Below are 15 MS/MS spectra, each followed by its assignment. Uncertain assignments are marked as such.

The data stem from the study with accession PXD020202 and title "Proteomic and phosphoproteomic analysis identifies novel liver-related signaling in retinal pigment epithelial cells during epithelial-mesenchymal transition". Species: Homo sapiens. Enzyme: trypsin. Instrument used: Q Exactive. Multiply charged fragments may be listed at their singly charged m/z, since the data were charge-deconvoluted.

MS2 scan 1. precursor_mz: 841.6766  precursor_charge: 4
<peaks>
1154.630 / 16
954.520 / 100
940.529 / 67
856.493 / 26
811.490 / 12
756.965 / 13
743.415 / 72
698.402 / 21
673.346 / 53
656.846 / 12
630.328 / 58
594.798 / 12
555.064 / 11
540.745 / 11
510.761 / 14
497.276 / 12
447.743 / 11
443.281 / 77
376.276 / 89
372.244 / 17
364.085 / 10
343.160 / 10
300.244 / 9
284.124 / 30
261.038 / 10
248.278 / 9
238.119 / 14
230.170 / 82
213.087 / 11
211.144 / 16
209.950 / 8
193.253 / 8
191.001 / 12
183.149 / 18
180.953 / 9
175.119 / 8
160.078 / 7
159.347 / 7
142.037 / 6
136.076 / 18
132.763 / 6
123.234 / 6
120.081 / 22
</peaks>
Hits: {"[+229.1629]-AAAPGTLEPDAAAATPAAPS[+79.9663]PASLPLAPGC[+57.0215]ALR isolated at M+1": "65%", "[+229.1629]-AAAPGTLEPDAAAAT[+79.9663]PAAPSPASLPLAPGC[+57.0215]ALR isolated at M+1": "25%"}
The fragments leave the site open.
Organism: Homo sapiens
Annotated peaks for the first candidate: 175.12 is y1 | 230.17 is intact tag | 284.12 is int. PDA | 372.24 is b2 | 443.28 is b3 | 673.35 is y6 | 698.40 is b6 | 811.49 is b7 | 940.53 is b8 | 954.52 is y9 | 1154.63 is y11

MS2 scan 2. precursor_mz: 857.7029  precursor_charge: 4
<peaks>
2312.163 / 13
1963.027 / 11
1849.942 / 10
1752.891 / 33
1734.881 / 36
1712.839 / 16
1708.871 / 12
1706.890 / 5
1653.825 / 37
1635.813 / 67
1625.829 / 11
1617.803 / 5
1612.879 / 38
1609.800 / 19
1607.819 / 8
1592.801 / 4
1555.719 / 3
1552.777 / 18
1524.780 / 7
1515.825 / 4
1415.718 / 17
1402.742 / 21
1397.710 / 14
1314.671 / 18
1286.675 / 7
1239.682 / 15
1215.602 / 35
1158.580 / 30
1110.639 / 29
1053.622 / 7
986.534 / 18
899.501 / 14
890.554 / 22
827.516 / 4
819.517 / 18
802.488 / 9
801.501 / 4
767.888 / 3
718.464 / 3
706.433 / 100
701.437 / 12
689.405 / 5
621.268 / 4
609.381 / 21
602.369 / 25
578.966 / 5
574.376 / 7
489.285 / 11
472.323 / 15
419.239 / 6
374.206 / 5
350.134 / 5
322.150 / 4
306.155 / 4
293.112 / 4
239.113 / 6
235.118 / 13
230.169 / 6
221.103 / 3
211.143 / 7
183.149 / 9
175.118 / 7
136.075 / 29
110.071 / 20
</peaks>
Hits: {"[+229.1629]-TTGIVMDSGDGVTHIVPIYEGYALPHAILR isolated at M+3": "99%"}
Organism: Homo sapiens
Order not fixed by the main ion series: T1-G3, M6-V16, A27-L29
Annotated peaks: 110.07 is imm. H | 136.08 is imm. Y | 175.12 is y1 | 183.15 is int. PI-CO | 211.14 is int. PI | 221.10 is int. TH-H2O | 230.17 is intact tag | 235.12 is int. PH | 239.11 is int. TH | 293.11 is int. YE | 306.16 is int. PHA | 350.13 is int. YEG | 374.21 is int. PIY | 419.24 is int. ALPH | 472.32 is y4 | 489.29 is b3 | 574.38 is a4 | 602.37 is b4 | 609.38 is y5 | 689.41 is y6-NH3 | 701.44 is b5 | 706.43 is y6 | 802.49 is y7-NH3 | 819.52 is y7 | 890.55 is y8 | 1053.62 is y9 | 1110.64 is y10 | 1239.68 is y11 | 1402.74 is y12 | 1515.83 is y13 | 1612.88 is y14

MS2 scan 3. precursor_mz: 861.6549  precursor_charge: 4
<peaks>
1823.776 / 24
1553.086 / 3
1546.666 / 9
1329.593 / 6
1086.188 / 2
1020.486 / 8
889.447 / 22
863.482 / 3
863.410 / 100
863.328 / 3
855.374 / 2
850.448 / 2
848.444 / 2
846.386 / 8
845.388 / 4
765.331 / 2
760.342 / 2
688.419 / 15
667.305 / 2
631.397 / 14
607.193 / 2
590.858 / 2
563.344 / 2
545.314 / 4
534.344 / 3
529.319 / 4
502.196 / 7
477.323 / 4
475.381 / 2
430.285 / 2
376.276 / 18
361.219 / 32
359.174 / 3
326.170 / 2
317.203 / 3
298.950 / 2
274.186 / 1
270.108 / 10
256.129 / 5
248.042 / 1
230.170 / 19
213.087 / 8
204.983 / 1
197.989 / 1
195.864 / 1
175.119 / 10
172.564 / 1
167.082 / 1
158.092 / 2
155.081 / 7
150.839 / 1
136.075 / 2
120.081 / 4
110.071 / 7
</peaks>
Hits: {"[+229.1629]-SLDQTDMHGDSEYNIMFGPDIC[+57.0215]GPGTK[+229.1629]": "90%"}
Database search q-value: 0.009
Organism: Homo sapiens
Order not fixed by the main ion series: Q4-D6, H8-D10, S11-I21
Annotated peaks: 110.07 is imm. H | 120.08 is imm. F | 136.08 is imm. Y | 230.17 is intact tag | 256.13 is int. PGT | 270.11 is int. GPD | 317.20 is b1 | 326.17 is int. PDI | 359.17 is int. NIM | 376.28 is y1 | 430.29 is b2 | 477.32 is y2 | 534.34 is y3 | 545.31 is b3 | 631.40 is y4 | 688.42 is y5 | 848.44 is y6 | 889.45 is b6 | 1020.49 is b7 | 1329.59 is b10

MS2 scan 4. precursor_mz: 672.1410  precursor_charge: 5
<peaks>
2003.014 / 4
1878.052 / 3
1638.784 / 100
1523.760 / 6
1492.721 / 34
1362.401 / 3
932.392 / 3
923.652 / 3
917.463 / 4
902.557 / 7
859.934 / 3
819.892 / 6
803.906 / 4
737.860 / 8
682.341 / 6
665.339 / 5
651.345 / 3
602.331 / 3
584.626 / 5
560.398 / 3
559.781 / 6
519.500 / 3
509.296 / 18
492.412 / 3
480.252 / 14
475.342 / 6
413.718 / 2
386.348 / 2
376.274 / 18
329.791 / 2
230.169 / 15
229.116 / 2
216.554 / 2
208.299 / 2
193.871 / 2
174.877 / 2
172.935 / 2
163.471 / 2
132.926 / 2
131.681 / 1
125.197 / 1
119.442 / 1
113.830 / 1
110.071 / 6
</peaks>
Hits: {"[+229.1629]-VH[+57.0215]K[+229.1629]EC[+57.0215]C[+57.0215]HGDLLEC[+57.0215]ADDRADLAK[+229.1629]": "60%", "[+229.1629]-VHK[+229.1629]E[+57.0215]C[+57.0215]C[+57.0215]HGDLLEC[+57.0215]ADDRADLAK[+229.1629]": "5%", "[+229.1629]-VHK[+229.1629]EC[+57.0215]C[+57.0215]H[+57.0215]GDLLEC[+57.0215]ADDRADLAK[+229.1629]": "5%"}
The fragments leave the site open.
Annotated peaks for the first candidate: 110.07 is imm. H | 229.12 is int. DL | 230.17 is intact tag | 376.27 is y1 | 509.30 is y7++ | 560.40 is y3 | 584.63 is b10+++ | 602.33 is y9++ | 665.34 is b6++ | 682.34 is y10++ | 737.86 is y11-H2O++ | 819.89 is b9++ | 859.93 is y13++ | 902.56 is y6 | 917.46 is y14++ | 1492.72 is y11 | 1523.76 is b8 | 1638.78 is b9

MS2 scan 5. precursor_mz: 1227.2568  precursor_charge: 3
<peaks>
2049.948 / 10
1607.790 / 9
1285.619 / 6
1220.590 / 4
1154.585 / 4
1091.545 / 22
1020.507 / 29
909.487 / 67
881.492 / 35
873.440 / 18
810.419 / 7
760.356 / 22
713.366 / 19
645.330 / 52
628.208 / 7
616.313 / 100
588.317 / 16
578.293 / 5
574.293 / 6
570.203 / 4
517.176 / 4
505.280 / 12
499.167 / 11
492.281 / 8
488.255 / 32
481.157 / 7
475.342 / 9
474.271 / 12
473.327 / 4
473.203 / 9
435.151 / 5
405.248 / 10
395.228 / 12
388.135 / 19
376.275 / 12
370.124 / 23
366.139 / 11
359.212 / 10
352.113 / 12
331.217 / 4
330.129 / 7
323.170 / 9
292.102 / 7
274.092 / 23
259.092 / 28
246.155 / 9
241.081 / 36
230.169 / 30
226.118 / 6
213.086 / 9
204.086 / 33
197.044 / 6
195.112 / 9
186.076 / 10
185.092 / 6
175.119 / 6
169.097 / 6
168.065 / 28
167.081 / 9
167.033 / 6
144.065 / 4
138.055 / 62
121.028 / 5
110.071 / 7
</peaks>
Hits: {"EEEEEEEEEQLNQTLAEM[+15.9949]K[+229.1629]AQEVAELK[+229.1629]": "60%"}
Annotated peaks: 230.17 is intact tag | 241.08 is b2-H2O | 259.09 is b2 | 370.12 is b3-H2O | 376.28 is y1 | 388.14 is b3 | 499.17 is b4-H2O | 517.18 is b4 | 628.21 is b5-H2O

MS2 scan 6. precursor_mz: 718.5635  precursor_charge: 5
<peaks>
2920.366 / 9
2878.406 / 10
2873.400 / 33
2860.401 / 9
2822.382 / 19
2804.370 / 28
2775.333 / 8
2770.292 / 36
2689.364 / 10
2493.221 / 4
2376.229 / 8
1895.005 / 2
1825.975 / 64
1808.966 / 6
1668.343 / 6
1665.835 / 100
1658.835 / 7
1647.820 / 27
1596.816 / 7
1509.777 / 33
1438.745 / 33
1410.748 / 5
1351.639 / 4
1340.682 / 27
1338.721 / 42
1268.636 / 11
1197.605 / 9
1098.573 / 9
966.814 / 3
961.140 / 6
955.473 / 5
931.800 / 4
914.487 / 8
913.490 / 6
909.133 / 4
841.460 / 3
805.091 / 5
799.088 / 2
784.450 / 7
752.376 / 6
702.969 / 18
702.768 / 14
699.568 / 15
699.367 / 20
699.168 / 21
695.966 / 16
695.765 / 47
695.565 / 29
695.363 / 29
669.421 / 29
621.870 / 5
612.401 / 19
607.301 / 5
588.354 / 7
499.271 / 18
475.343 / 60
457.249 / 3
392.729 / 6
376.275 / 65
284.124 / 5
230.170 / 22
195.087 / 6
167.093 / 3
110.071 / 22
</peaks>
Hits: {"[+229.1629]-GEAAAERPGEAAVASS[+79.9663]PSK[+229.1629]ANGQEN[+0.9840]GHVK[+229.1629] isolated at M+1": "90%"}
Organism: Homo sapiens
Order not fixed by the main ion series: G1-R7, P8-E10, A12-V13, S16-N21, G22-Q23
Annotated peaks: 110.07 is imm. H | 167.09 is int. GH-CO | 195.09 is int. GH | 230.17 is intact tag | 284.12 is int. PGE | 376.28 is y1 | 392.73 is y5++ | 457.25 is y6++ | 475.34 is y2 | 612.40 is y3 | 669.42 is y4 | 784.45 is y5 | 913.49 is y6 | 914.49 is b7 | 1098.57 is y8 | 1197.61 is b10 | 1268.64 is b11 | 1410.75 is a13 | 1438.75 is b13 | 1509.78 is b14 | 1596.82 is b15 | 1665.84 is b16-H3PO4 | 2804.37 is b24 | 2878.41 is b26-H3PO4

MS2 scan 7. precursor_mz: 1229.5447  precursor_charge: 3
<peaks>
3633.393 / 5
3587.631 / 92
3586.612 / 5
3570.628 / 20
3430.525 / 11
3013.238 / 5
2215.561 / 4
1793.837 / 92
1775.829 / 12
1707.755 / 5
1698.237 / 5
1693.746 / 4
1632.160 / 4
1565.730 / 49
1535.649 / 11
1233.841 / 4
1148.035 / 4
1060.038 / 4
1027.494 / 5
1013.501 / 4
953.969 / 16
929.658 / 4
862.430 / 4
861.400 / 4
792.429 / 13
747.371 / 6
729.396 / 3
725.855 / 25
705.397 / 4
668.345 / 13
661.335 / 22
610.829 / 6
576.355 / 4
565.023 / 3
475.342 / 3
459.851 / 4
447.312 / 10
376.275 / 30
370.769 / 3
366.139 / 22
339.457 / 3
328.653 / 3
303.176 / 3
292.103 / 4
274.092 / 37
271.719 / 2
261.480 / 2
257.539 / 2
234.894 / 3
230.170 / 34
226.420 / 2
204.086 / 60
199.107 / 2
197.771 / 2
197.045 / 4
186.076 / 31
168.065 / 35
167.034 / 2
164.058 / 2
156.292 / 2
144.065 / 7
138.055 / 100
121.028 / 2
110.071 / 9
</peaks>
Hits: {"[+229.1629]-SGATDSK[+229.1629]DDDDIDLFGS[+79.9663]DDEEESEEAK[+229.1629]": "98%"}
Organism: Homo sapiens
Order not fixed by the main ion series: S1-D5, S6-D8, I12-D13, G16-E22
Annotated peaks: 230.17 is intact tag | 376.28 is y1 | 447.31 is y2 | 576.36 is y3 | 610.83 is b8++ | 661.34 is b5 | 668.35 is b9++ | 705.40 is y4 | 725.86 is b10++ | 792.43 is y5 | 953.97 is b14++ | 1027.49 is b15++ | 1148.04 is b18-H3PO4++ | 1535.65 is y12-H3PO4 | 1565.73 is b11 | 1775.83 is b13-H2O | 1793.84 is b13

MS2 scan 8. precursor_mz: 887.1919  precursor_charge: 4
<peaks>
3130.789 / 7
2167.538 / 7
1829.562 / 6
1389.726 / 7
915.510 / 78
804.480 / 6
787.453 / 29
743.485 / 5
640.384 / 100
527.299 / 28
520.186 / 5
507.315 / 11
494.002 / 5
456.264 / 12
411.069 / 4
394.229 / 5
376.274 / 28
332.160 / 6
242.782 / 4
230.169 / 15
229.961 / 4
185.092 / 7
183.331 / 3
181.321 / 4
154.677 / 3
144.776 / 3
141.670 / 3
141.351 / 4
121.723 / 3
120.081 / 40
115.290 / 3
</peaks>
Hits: {"[+229.1629]-PEALFQPSFLGM[+15.9949]ESC[+57.0215]GIHETTFNSIMK[+229.1629]": "85%"}
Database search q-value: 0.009
Order not fixed by the main ion series: P1-E2, P7-I25
Annotated peaks: 120.08 is imm. F | 185.09 is int. PS | 230.17 is intact tag | 332.16 is int. PSF | 376.27 is y1 | 456.26 is b2 | 507.32 is y2 | 527.30 is b3 | 640.38 is b4 | 787.45 is b5 | 915.51 is b6

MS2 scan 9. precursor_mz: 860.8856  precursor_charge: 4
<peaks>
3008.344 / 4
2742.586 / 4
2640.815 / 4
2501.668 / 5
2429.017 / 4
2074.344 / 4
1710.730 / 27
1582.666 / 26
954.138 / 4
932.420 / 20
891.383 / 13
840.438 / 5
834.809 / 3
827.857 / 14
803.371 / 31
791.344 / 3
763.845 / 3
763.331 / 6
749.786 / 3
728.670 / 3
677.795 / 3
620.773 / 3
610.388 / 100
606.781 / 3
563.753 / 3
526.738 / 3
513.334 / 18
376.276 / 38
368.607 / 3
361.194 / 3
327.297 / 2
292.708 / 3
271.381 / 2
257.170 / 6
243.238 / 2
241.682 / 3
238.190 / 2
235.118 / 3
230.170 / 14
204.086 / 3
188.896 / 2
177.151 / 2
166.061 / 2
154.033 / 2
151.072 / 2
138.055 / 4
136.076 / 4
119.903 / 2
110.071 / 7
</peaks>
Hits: {"[+229.1629]-TDNAGDQ[+0.9840]HGGGGGGGGGAGAAGGGGGGENYDDPHK[+229.1629]": "85%"}
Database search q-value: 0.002
Organism: Homo sapiens
Order not fixed by the main ion series: T1-D6, A18-G19, A21-Y30
Annotated peaks: 110.07 is imm. H | 136.08 is imm. Y | 230.17 is intact tag | 235.12 is int. PH | 257.17 is y2++ | 376.28 is y1 | 513.33 is y2 | 563.75 is b9++ | 610.39 is y3 | 620.77 is b11++ | 677.80 is b13++ | 763.33 is b16++ | 791.34 is y27+++ | 803.37 is b6 | 840.44 is y5 | 891.38 is b20++ | 932.42 is b7 | 1582.67 is b17 | 1710.73 is b19

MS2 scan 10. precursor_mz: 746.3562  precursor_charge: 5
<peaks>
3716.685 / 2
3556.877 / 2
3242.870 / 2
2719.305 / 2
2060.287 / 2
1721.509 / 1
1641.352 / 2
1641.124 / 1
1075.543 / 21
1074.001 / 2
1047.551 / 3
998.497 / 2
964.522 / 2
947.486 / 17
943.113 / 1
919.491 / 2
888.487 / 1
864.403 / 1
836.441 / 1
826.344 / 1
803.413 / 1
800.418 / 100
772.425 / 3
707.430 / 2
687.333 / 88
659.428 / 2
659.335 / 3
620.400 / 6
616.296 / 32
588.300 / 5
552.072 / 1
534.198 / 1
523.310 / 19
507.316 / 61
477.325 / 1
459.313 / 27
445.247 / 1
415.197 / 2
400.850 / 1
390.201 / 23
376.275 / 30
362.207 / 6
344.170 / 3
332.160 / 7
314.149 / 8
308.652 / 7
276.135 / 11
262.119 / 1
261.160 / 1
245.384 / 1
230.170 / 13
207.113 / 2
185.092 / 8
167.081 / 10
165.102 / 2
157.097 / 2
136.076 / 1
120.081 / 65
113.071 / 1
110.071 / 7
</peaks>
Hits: {"[+229.1629]-C[+57.0215]PETLFQPS[+79.9663]FIGMESAGIHETTYNSIMK[+229.1629] isolated at M+1": "15%", "[+229.1629]-C[+57.0215]PET[+79.9663]LFQPSFIGMESAGIHETTYNSIMK[+229.1629] isolated at M+1": "10%", "[+229.1629]-C[+57.0215]PETLFQPSFIGMES[+79.9663]AGIHETTYNSIMK[+229.1629] isolated at M+1": "10%", "[+229.1629]-C[+57.0215]PETLFQPSFIGMESAGIHET[+79.9663]TYNSIMK[+229.1629] isolated at M+1": "10%"}
The fragments leave the site open.
Annotated peaks for the first candidate: 110.07 is imm. H | 120.08 is imm. F | 136.08 is imm. Y | 230.17 is intact tag | 362.21 is a1 | 376.28 is y1 | 390.20 is b1 | 507.32 is y2 | 588.30 is a3 | 616.30 is b3 | 620.40 is y3 | 707.43 is y4 | 803.41 is y12-NH3++

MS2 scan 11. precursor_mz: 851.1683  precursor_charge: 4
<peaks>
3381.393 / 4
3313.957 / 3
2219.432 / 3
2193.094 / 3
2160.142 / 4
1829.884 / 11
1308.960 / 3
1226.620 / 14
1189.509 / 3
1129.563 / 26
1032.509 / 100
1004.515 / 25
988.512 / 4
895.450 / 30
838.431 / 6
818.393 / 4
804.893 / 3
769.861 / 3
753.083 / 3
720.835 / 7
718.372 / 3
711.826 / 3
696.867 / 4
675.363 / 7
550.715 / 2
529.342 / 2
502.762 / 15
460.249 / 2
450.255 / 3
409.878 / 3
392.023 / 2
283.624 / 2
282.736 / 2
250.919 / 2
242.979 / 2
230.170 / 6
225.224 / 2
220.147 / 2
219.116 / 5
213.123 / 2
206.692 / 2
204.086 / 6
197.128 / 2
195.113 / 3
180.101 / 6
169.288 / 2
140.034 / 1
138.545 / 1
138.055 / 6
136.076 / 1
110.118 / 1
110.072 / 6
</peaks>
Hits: {"[+229.1629]-YGPQYGHPPPPPPPPEYGPHADSPVLM[+15.9949]VY": "85%"}
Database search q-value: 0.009
Organism: Homo sapiens
Order not fixed by the main ion series: Y1-G2, P3-Q4, P10-Y29
Annotated peaks: 110.07 is imm. H | 136.08 is imm. Y | 195.11 is int. PP | 197.13 is int. PV | 230.17 is intact tag | 450.26 is b2 | 675.36 is b4 | 838.43 is b5 | 895.45 is b6 | 1004.52 is a7 | 1032.51 is b7 | 1129.56 is b8 | 1226.62 is b9

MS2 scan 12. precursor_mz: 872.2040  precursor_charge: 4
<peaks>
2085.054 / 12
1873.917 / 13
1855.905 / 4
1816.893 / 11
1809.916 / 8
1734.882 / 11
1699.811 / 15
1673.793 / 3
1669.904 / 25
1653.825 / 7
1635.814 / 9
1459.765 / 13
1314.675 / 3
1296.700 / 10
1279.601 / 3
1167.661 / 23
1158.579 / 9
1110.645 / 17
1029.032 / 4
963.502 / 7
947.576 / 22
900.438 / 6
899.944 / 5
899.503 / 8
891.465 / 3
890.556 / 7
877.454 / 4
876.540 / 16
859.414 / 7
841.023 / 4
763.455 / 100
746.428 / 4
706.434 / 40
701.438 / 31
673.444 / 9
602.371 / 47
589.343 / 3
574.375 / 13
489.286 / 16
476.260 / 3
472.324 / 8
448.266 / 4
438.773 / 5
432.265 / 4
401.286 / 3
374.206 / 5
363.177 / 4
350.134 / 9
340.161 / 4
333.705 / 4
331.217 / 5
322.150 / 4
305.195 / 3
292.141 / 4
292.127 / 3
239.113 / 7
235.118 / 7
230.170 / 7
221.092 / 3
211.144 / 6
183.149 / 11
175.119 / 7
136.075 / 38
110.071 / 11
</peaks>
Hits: none found

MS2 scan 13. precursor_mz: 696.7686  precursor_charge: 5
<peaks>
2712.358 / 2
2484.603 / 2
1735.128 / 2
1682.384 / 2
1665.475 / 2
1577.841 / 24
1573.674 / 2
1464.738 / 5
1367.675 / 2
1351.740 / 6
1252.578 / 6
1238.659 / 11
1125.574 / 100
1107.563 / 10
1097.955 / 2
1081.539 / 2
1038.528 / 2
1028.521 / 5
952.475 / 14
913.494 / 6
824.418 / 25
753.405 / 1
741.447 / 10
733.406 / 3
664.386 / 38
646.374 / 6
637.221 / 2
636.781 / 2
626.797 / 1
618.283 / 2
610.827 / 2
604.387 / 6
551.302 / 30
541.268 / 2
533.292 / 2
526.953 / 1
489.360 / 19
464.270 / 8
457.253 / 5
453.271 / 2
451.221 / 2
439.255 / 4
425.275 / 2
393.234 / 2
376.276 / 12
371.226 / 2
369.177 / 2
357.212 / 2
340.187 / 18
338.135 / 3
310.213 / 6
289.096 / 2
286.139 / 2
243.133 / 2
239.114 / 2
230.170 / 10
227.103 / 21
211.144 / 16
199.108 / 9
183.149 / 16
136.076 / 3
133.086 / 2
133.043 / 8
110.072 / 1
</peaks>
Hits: {"[+229.1629]-YASIC[+57.0215]QQN[+0.9840]GIVPIVEPEILPDGDHDLK[+229.1629]": "80%", "[+229.1629]-YASIC[+57.0215]QQ[+0.9840]NGIVPIVEPEILPDGDHDLK[+229.1629]": "20%"}
The fragments leave the site open.
Annotated peaks for the first candidate: 110.07 is imm. H | 133.04 is imm. C(cam) | 136.08 is imm. Y | 183.15 is int. PI-CO | 199.11 is int. EP-CO | 211.14 is int. PI | 227.10 is int. EP | 230.17 is intact tag | 243.13 is int. EI | 286.14 is int. N[+0.9840]GI | 289.10 is int. C[+57.0215]Q | 310.21 is int. IVP | 340.19 is int. PEI | 371.23 is y4++ | 376.28 is y1 | 393.23 is b1 | 439.26 is int. PIVE | 453.27 is int. PEIL | 457.25 is y6++ | 464.27 is b2 | 489.36 is y2 | 533.29 is b3-H2O | 551.30 is b3 | 604.39 is y3 | 610.83 is y9-H2O++ | 637.22 is int. PDGDHD | 646.37 is b4-H2O | 664.39 is b4 | 741.45 is y4 | 824.42 is b5 | 913.49 is y6 | 952.48 is b6 | 1028.52 is y7 | 1107.56 is y8-H2O | 1125.57 is y8 | 1238.66 is y9 | 1252.58 is b9 | 1351.74 is y10 | 1464.74 is b11 | 1577.84 is y12

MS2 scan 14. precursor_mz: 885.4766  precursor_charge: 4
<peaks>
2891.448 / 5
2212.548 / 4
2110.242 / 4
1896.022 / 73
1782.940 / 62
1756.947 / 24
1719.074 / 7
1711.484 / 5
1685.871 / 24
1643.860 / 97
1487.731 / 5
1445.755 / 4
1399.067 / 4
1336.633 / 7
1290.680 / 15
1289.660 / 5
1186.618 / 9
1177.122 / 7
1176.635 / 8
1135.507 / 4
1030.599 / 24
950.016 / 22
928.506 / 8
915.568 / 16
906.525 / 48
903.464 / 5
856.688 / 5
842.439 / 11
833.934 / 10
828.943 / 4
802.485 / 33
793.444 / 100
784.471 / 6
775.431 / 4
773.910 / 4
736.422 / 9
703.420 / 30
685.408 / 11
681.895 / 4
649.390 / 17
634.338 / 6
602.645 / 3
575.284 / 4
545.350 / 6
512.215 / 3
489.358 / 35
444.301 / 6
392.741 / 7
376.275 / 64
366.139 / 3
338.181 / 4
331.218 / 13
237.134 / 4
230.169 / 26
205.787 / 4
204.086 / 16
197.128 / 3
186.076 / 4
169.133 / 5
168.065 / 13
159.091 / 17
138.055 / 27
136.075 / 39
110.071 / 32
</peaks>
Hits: {"[+229.1629]-TLTGTVIDSGDGVTHVIPVAEGYVIGSC[+57.0215]IK[+229.1629] + a sodium ion in place of a proton (+21.982 Da) (site open)": "90%"}
Organism: Homo sapiens
Annotated peaks: 110.07 is imm. H | 136.08 is imm. Y | 169.13 is int. PV-CO | 197.13 is int. PV | 230.17 is intact tag | 237.13 is int. HV | 331.22 is b1 | 338.18 is int. VTH | 376.28 is y1 | 444.30 is b2 | 489.36 is y2 | 545.35 is b3 | 649.39 is y3 | 685.41 is b5-H2O | 703.42 is b5 | 736.42 is y4 | 773.91 is y12++ | 775.43 is y5-H2O | 784.47 is b6-H2O | 793.44 is y5 | 802.49 is b6 | 842.44 is b15++ | 906.53 is y6 | 915.57 is b7 | 928.51 is y15++ | 1030.60 is b8 | 1177.12 is b22-H2O++ | 1445.76 is b13 | 1643.86 is y13 | 1756.95 is y14 | 1782.94 is b16 | 1896.02 is b17

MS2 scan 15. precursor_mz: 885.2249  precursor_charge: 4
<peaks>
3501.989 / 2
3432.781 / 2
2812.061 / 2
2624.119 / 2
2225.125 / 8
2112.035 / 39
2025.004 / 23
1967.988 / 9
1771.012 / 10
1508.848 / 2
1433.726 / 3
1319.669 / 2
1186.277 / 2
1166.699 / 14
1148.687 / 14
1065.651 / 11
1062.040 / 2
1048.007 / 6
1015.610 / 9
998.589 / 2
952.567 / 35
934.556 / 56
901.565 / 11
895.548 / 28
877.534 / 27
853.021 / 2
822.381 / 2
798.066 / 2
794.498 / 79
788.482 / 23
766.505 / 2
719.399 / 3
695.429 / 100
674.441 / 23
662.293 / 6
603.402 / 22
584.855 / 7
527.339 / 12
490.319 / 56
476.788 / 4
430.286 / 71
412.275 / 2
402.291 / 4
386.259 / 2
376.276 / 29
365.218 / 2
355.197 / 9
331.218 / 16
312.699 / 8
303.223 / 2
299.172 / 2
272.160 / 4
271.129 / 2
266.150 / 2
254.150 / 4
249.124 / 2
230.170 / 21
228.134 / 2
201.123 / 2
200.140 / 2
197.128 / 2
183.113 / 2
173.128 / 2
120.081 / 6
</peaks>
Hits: {"[+229.1629]-TVPPAVTGITFLSGGQSEEEASINLNAINK[+229.1629] with a sodium ion in place of a proton (+21.982 Da); the site is not settled": "90%"}
Organism: Homo sapiens
Annotated peaks: 120.08 is imm. F | 173.13 is int. VT-CO | 183.11 is int. VT-H2O | 197.13 is int. VP | 200.14 is int. IN-CO | 201.12 is int. VT | 228.13 is int. IN | 230.17 is intact tag | 249.12 is int. TF | 254.15 is int. AVT-H2O | 266.15 is int. PPA | 272.16 is int. AVT | 299.17 is int. LNA | 303.22 is a1 | 331.22 is b1 | 365.22 is int. VPPA | 376.28 is y1 | 402.29 is a2 | 412.28 is b2-H2O | 430.29 is b2 | 490.32 is y2 | 527.34 is b3 | 603.40 is y3 | 674.44 is y4 | 695.43 is b5 | 719.40 is y11++ | 766.51 is a6 | 788.48 is y5 | 794.50 is b6 | 877.53 is b7-H2O | 895.55 is b7 | 901.57 is y6 | 934.56 is b8-H2O | 952.57 is b8 | 998.59 is y7-NH3 | 1015.61 is y7 | 1048.01 is y18-NH3++ | 1065.65 is b9 | 1148.69 is b10-H2O | 1166.70 is b10 | 1967.99 is y16 | 2025.00 is y17 | 2112.04 is y18 | 2225.13 is y19